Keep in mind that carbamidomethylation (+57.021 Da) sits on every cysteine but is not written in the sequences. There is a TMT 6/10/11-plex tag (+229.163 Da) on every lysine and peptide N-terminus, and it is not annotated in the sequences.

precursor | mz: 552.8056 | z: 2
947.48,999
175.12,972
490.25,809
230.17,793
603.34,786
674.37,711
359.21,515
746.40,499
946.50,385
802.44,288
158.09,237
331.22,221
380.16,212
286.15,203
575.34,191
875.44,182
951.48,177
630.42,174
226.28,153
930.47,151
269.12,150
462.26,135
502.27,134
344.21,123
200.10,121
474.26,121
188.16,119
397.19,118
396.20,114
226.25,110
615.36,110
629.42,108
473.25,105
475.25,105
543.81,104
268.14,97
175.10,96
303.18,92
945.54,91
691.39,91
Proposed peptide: EMIAQQR
Reliability: firm, 99%
Close rivals: none
PTMs: only the fixed ones
Monoisotopic mass: 1103.5960 Da
Precursor mass error: +0.6 ppm
Explained intensity: 63%
Bond coverage: 6 of 6
Source protein: Survival of motor neuron-related-splicing factor 30 (SMNDC1, O75940)
Organism: Homo sapiens
Neutral mass: 1103.597 Da
Residues whose order the peaks leave open: none
Peak identities:
* 158.09 = y1-NH3
* 175.12 = y1
* 200.10 = int AQ
* 230.17 = whole tag
* 286.15 = y2-NH3
* 303.18 = y2
* 331.22 = a1
* 359.21 = b1
* 462.26 = a2
* 490.25 = b2
* 502.27 = y4
* 575.34 = a3
* 603.34 = b3
* 615.36 = y5
* 674.37 = b4
* 746.40 = y6
* 802.44 = b5

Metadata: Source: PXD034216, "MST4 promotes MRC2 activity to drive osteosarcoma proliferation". The biological source of the sample is Homo sapiens. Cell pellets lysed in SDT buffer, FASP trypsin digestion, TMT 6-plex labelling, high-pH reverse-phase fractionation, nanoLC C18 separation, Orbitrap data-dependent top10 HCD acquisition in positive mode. Recorded for this sample: strain: SaOS-2; material: osteosarcoma cells; tmt mix: MST4 overexpression and empty vector control, three replicates each. Proteins were digested with trypsin. Spectra were recorded on Orbitrap Fusion using HCD fragmentation.